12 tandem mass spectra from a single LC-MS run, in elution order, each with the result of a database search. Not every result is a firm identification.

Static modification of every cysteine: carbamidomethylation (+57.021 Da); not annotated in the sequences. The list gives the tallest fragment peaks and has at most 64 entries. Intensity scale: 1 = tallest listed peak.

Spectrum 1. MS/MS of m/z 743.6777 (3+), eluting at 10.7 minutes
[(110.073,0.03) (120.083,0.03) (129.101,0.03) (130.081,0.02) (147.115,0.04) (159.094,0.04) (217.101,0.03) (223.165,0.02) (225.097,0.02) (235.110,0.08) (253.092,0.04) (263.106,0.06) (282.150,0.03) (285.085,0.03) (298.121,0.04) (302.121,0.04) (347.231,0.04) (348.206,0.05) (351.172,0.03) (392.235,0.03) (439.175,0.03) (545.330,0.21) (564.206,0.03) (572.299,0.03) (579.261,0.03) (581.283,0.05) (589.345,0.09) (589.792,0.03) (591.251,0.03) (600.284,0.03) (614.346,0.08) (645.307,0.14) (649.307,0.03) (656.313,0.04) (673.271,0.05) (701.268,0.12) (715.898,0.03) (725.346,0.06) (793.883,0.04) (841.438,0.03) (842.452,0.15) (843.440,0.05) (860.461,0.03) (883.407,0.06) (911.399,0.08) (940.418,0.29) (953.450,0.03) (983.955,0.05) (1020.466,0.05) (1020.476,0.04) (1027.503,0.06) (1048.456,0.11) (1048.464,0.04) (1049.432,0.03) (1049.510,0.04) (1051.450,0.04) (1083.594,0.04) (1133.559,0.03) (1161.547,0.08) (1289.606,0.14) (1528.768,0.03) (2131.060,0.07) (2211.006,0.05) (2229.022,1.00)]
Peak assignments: y1+ +K = 147.115; y3+ +TV = 347.231; y5+ +PT = 545.330; y8+ +PMS(+79.97) = 940.418; y13+ = 1528.768; y16++ +WDH = 983.955; y16+++ = 656.313; b2+ +FD = 263.106; b4+ +WD = 564.206; b5+ +H = 701.268; b7+ +PL = 911.399; b8+ +H = 1048.464; b9+ +L = 1161.547; b9++ = 581.283; b10+ +Q = 1289.606; b10++ = 645.307; y1-H2O+ = 129.101; y6-H3PO4+ = 614.346; y8-H3PO4+ = 842.452; y9-NH3+ = 1051.450; y10-H3PO4+ = 1083.594; y13-H3PO4++ = 715.898; a2+ = 235.110; a5+ = 673.271; a7+ = 883.407; a8+ = 1020.466; a9+ = 1133.559; precursor+ = 2229.022; int(DH-CO) = 225.097; int(DH) = 253.092; int(HPL) = 348.206; int(WDH) = 439.175; int(PLHLQ) = 589.345; H immonium = 110.073; F immonium = 120.083; W immonium = 159.094
Putative IDs:
1. FDWDHPLHLQPMS(+79.97)PTTVK [0.99]
Mass error: -0.6 ppm; Intensity explained: 76%

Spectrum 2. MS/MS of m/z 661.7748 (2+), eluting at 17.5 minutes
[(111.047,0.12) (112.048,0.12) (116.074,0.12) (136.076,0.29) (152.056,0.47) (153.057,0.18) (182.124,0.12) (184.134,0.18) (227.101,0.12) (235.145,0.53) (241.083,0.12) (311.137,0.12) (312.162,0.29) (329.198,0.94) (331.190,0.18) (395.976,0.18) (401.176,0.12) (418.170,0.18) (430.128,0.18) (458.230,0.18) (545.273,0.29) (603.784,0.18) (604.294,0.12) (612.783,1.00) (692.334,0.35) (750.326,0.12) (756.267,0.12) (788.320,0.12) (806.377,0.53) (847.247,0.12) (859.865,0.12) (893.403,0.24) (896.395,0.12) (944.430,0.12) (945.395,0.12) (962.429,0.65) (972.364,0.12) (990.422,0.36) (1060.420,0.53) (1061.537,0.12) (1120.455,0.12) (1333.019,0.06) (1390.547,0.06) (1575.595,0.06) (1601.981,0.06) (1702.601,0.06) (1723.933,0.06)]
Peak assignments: y3+ +PGR = 329.198; y4+ +E = 458.230; y5+ +S = 545.273; y6+ +F = 692.334; y7+ +N = 806.377; y8+ +S = 893.403; y9+ +S(+79.97) = 1060.420; y3-NH3+ = 312.162; y9-H3PO4+ = 962.429; b8-H3PO4+ = 896.395; a2+ = 235.145; precursor-H3PO4++ = 612.783; int(EP) = 227.101; Y immonium = 136.076
Putative IDs:
1. YVS(+79.97)SNFSEPGR [0.98]
Mass error: +0.8 ppm; Intensity explained: 57%

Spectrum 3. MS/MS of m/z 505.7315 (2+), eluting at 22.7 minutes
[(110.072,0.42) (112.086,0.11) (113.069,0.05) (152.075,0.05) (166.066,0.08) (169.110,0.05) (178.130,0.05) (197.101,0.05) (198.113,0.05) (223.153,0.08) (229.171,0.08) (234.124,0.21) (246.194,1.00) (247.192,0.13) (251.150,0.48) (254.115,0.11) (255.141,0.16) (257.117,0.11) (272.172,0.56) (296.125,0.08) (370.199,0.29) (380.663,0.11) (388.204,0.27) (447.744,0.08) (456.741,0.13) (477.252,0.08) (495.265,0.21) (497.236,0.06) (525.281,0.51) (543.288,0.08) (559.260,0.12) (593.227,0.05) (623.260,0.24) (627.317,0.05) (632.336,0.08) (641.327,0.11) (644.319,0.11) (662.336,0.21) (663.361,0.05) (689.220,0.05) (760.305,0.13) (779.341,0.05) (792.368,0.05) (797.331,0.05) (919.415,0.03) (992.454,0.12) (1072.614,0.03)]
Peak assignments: y2+ +PR = 272.172; y5+ +PSS(+79.97) = 623.260; y6+ +H = 760.305; y6++ = 380.663; b2+ +IH = 251.150; b3+ +H = 388.204; y2-NH3+ = 255.141; y5-H3PO4+ = 525.281; y6-H3PO4+ = 662.336; b3-H2O+ = 370.199; b6-H3PO4+ = 641.327; a2+ = 223.153; precursor-H3PO4++ = 456.741; H immonium = 110.072; R-NH3 immonium = 112.086
Putative IDs:
1. IHHPSS(+79.97)PR [0.85]
Mass error: -1.0 ppm; Intensity explained: 52%

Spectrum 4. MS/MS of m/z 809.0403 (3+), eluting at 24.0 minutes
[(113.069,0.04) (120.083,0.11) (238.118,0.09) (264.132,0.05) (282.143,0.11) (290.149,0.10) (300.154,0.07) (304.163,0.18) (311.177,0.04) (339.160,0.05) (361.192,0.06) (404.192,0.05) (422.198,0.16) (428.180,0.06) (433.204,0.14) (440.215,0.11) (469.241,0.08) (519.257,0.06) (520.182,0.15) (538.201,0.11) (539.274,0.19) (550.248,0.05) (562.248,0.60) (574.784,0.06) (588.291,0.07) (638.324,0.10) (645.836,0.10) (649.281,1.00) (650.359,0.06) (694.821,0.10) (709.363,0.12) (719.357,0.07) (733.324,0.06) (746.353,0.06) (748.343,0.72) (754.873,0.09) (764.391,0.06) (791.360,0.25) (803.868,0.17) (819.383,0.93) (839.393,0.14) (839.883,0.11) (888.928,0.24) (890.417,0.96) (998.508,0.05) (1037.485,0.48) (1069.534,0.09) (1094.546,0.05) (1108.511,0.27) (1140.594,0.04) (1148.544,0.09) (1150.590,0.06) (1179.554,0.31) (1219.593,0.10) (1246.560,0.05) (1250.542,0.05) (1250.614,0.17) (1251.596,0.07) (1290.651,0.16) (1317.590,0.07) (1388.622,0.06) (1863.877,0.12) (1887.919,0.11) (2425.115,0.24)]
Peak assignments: y2+ +ER = 304.163; y3+ +E = 433.204; y4+ +E = 562.248; y5+ +S = 649.281; y6+ +V = 748.343; y7+ +A = 819.383; y8+ +A = 890.417; y9+ +F = 1037.485; y9++ = 519.257; y10+ +A = 1108.511; y11+ +A = 1179.554; y12+ +A = 1250.614; y16++ = 839.393; y18+ +PI = 1887.919; b5+ = 538.201; b12+ = 1246.560; b13+ +A = 1317.590; b14+ +A = 1388.622; b19+ = 1863.877; b3-H3PO4+ = 238.118; b4-H3PO4+ = 339.160; b5-H3PO4+ = 440.215; b5-H2O+ = 520.182; b7-H3PO4+ = 650.359; b8-H3PO4+ = 764.391; b13-H3PO4+ = 1219.593; b14-H3PO4+ = 1290.651; precursor+ = 2425.115; int(PTT-H2O) = 282.143; int(AAF) = 290.149; int(PTT) = 300.154; int(PINQNA) = 638.324; F immonium = 120.083
Putative IDs:
1. S(+79.97)APTTPINQNAAAAFAAVSEEER [0.70]
2. SAPTT(+79.97)PINQNAAAAFAAVSEEER [0.20]
3. SAPT(+79.97)TPINQNAAAAFAAVSEEER [0.10]

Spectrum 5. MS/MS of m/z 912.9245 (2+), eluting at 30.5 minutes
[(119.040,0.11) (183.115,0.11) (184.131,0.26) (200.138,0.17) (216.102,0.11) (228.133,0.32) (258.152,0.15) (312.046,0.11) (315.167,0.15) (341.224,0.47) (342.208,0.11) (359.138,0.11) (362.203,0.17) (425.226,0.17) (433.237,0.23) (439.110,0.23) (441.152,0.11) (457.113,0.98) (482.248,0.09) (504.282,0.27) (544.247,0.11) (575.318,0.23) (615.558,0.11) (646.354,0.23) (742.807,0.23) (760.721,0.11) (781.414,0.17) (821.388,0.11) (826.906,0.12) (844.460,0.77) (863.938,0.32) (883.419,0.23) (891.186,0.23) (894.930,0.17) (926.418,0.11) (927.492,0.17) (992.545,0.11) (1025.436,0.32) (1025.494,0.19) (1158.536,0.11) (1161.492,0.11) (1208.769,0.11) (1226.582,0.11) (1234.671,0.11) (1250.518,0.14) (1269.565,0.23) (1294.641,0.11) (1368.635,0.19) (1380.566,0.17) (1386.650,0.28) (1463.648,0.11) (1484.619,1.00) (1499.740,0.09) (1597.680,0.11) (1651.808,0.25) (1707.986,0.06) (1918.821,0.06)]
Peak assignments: y3+ +SQK = 362.203; y4+ +A = 433.237; y5+ +A = 504.282; y6+ +A = 575.318; y7+ +A = 646.354; y9+ +PT = 844.460; y14+ = 1484.619; y14++ = 742.807; y15+ +I = 1597.680; b2+ +NL = 228.133; b3+ +I = 341.224; b11+ = 1250.518; b14+ +AAA = 1463.648; y10-H3PO4+ = 927.492; y13-NH3+ = 1380.566; y14-H3PO4+ = 1386.650; y15-H3PO4+ = 1499.740; b8-H3PO4+ = 883.419; b10-H2O+ = 1161.492; b13-H3PO4+ = 1294.641; a2+ = 200.138; precursor-H3PO4++ = 863.938; int(TAAA) = 315.167
Putative IDs:
1. NLISQDET(+79.97)PTAAAASQK [0.98]
Mass error: +2.3 ppm; Intensity explained: 51%

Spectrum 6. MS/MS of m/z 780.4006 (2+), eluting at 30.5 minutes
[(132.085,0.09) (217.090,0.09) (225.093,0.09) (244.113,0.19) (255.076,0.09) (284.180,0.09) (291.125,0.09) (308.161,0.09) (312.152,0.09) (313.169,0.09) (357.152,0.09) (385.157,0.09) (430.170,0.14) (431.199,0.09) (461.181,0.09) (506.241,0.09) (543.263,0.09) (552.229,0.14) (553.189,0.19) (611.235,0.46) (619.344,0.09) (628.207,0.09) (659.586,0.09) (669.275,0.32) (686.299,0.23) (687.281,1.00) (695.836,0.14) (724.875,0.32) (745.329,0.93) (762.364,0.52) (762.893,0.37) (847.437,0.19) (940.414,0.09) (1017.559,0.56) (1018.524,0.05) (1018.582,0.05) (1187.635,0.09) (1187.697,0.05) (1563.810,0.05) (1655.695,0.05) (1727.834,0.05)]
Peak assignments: y4+ = 506.241; y7+ +EVI = 847.437; y9+ +GL = 1017.559; y11+ +GI = 1187.635; b4+ = 430.170; b5+ +I = 543.263
Putative IDs:
1. GWEGIGLEVITEEK [0.90]
Mass error: -0.8 ppm; Intensity explained: 15%

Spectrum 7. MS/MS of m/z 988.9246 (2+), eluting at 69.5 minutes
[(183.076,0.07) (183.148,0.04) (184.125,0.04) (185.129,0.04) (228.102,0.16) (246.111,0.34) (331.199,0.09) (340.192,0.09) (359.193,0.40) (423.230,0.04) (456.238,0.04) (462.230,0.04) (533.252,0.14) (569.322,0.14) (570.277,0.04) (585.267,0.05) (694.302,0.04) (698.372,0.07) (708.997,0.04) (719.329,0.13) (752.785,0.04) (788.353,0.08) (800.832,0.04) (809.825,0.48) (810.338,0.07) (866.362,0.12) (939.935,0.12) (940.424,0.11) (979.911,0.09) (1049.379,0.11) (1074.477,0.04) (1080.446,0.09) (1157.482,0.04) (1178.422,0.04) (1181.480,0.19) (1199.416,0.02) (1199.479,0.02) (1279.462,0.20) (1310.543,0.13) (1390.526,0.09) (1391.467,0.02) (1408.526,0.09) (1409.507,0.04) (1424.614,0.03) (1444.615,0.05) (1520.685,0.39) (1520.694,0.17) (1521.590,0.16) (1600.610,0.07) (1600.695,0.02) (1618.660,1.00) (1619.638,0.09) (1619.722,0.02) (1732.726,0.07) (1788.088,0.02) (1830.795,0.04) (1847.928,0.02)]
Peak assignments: y5+ = 533.252; y7+ +GE = 719.329; y9+ +YS(+79.97) = 1049.379; y10+ +E = 1178.422; y11+ +T = 1279.462; y12+ +E = 1408.526; y13+ +I = 1521.590; y14+ +P = 1618.660; y14++ = 809.825; y15++ +L = 866.362; b3+ +SSA = 246.111; b4+ +L = 359.193; b5+ +P = 456.238; b6+ +I = 569.322; b7+ +E = 698.372; b13+ = 1444.615; y8-H3PO4+ = 788.353; y10-H3PO4+ = 1080.446; y11-H3PO4+ = 1181.480; y12-H3PO4+ = 1310.543; y12-H2O+ = 1390.526; y12-NH3+ = 1391.467; y13-NH3++ = 752.785; y14-H3PO4+ = 1520.685; y14-H2O+ = 1600.610; y14-H2O++ = 800.832; b3-H2O+ = 228.102; b17-H3PO4+ = 1732.726; a4+ = 331.199; precursor-H3PO4++ = 939.935; precursor-H2O++ = 979.911; int(AL) = 185.129; int(PIETE) = 570.277
Putative IDs:
1. SSALPIETEYS(+79.97)GEAGEEK [0.99]
Mass error: +2.4 ppm; Intensity explained: 81%

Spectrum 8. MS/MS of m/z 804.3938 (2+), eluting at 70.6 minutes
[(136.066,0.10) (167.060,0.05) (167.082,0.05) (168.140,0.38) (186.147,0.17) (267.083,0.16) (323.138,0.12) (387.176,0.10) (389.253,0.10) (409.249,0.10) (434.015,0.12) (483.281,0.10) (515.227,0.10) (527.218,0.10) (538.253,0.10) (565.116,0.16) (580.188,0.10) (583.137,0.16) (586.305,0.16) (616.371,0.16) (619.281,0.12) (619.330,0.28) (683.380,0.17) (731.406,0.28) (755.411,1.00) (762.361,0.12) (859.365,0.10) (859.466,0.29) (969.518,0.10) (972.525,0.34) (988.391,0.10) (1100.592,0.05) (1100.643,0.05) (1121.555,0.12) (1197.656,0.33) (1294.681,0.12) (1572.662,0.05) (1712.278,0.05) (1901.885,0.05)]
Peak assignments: y3+ +TLR = 389.253; y5+ +VQ = 616.371; y6+ +D = 731.406; y7+ +Q = 859.466; y9+ +QL = 1100.592; y10+ +P = 1197.656; y12-H3PO4++ = 683.380; b6-H3PO4+ = 538.253; b8-H2O+ = 859.365; b11-H3PO4+ = 1121.555; precursor-H3PO4++ = 755.411
Putative IDs:
1. GSVS(+79.97)PQLQDVQTLR [0.98]
Mass error: +0.9 ppm; Intensity explained: 43%

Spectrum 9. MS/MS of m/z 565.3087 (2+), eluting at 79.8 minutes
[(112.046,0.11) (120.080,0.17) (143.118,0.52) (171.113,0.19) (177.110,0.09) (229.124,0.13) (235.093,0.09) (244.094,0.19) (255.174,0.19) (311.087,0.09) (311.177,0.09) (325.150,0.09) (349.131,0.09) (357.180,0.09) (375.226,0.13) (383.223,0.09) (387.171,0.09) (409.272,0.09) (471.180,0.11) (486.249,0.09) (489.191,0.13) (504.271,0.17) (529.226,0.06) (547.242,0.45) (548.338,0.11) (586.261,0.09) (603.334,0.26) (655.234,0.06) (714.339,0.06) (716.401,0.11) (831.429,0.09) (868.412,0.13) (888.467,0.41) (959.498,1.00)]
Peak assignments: y3+ +EVK = 375.226; y4+ +E = 504.271; y5+ +V = 603.334; y7+ +DL = 831.429; y8+ +G = 888.467; y9+ +A = 959.498; b2+ +GI = 171.113; y4-H2O+ = 486.249; a2+ = 143.118; int(AGD) = 244.094
Putative IDs:
1. GIAGDLVEEVK [0.99]
Mass error: +0.2 ppm; Intensity explained: 52%

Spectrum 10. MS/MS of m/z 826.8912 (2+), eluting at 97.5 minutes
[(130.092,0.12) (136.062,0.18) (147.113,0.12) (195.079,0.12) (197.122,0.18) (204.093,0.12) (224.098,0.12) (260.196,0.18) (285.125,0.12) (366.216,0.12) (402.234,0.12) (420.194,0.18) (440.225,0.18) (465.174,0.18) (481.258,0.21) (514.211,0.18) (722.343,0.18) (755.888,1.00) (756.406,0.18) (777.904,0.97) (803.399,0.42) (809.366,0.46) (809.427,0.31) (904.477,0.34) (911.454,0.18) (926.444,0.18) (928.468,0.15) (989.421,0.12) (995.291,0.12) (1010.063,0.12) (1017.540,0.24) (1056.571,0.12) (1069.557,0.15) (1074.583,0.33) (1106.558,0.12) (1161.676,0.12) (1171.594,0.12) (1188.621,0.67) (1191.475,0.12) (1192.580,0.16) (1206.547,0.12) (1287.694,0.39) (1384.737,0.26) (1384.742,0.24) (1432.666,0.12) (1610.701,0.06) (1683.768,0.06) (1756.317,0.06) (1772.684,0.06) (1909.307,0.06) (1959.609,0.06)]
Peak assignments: y1+ +K = 147.113; y2+ +L = 260.196; y7+ = 803.399; y8+ +T = 904.477; y9+ +L = 1017.540; y10+ +G = 1074.583; y11+ +N = 1188.621; y12+ +V = 1287.694; y13+ +P = 1384.737; b4+ = 465.174; y10-H2O+ = 1056.571; y11-NH3+ = 1171.594; b9-H3PO4+ = 809.427; precursor-H3PO4++ = 777.904
Putative IDs:
1. TS(+79.97)PVNGLTGEDELLK [0.65]
2. T(+79.97)SPVNGLTGEDELLK [0.30]

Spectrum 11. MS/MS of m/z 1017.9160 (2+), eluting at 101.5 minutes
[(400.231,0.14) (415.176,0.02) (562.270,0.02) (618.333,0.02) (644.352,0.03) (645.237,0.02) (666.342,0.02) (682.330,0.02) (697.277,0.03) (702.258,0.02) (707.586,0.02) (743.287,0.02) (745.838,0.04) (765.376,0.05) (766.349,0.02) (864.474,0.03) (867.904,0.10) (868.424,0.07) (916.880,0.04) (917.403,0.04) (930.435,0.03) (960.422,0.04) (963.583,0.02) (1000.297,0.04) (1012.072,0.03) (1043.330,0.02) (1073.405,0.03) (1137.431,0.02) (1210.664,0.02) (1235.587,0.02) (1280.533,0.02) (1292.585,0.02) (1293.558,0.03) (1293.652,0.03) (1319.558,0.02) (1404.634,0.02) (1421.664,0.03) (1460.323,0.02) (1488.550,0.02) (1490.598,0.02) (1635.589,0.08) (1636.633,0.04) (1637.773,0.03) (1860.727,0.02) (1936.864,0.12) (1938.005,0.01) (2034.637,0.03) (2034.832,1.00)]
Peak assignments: y4+ = 400.231; y6+ +AF = 618.333; y7+ +M(+15.99) = 765.376; y11+ = 1235.587; y12+ +G = 1292.585; y13+ +E = 1421.664; y16++ +PFS(+79.97) = 916.880; b9+ = 1043.330; b13+ = 1488.550; b14+ +F = 1635.589; b17+ +PGA = 1860.727; y13-NH3+ = 1404.634; y14-H3PO4++ = 745.838; y16-H3PO4++ = 867.904; b10-H3PO4+ = 1073.405; precursor+ = 2034.832
Putative IDs:
1. SDPFS(+79.97)EGNEQVM(+15.99)AFPGAR [0.99]
Mass error: -0.8 ppm; Intensity explained: 64%

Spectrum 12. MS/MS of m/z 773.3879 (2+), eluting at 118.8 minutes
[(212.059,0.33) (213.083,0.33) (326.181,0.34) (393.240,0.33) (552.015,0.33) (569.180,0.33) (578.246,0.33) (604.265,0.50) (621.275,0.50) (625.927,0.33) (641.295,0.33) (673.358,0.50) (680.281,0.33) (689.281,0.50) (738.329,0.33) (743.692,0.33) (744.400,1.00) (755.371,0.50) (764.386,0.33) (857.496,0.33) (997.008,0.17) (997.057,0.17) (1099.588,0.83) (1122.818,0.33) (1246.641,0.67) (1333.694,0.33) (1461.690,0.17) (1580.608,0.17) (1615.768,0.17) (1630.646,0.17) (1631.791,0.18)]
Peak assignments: y5+ = 673.358; y6+ +A = 744.400; y7+ +L = 857.496; y9+ +NQ = 1099.588; y10+ +F = 1246.641; y11+ +S = 1333.694; b2+ +DP = 213.083; b6+ = 689.281; precursor-H2O++ = 764.386
Putative IDs:
1. DPSFNQLAEQLQR [0.99]
Mass error: +1.9 ppm; Intensity explained: 42%

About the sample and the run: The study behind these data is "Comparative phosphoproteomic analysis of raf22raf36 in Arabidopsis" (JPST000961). Sample species: Arabidopsis thaliana. Phosphopeptide-enriched protein digests from Arabidopsis plants analysed by LC-MS/MS on a TripleTOF 5600. Proteins were subjected to digestion with trypsin. The experiment used TripleTOF 5600 as its mass spectrometer.